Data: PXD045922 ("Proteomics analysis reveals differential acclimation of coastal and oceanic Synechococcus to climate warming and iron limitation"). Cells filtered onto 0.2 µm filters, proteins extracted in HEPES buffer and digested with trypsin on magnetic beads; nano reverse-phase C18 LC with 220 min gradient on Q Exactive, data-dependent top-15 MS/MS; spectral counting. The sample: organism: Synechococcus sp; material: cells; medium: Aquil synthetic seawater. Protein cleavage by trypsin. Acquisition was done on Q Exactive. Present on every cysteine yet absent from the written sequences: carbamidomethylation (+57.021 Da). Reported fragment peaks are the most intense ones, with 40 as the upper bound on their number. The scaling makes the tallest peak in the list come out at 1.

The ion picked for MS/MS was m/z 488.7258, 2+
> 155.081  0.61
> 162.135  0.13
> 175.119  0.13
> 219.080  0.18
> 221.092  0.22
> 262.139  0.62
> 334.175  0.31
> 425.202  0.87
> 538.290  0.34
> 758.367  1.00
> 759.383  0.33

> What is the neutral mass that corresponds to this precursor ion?
975.437 Da [(m/z − 1.00728) × 2].

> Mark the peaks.
758.37 → y6+
425.20 → y3+
262.14 → y2+
155.08 → b2-CH4SO+
538.29 → y4+
334.18 → internal GYI
221.09 → internal GY
219.08 → b2+

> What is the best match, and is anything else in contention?
#1 AM(ox)GYIYDK: 0.99

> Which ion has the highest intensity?
Ion y6+ is the peak at m/z 758.367: the last 6 residues (GYIYDK), charge 1+.

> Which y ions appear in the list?
y2, y3, y4 and y6.

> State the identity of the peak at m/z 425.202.
m/z 425.202 = y3+; the last 3 residues (YDK), charge 1+.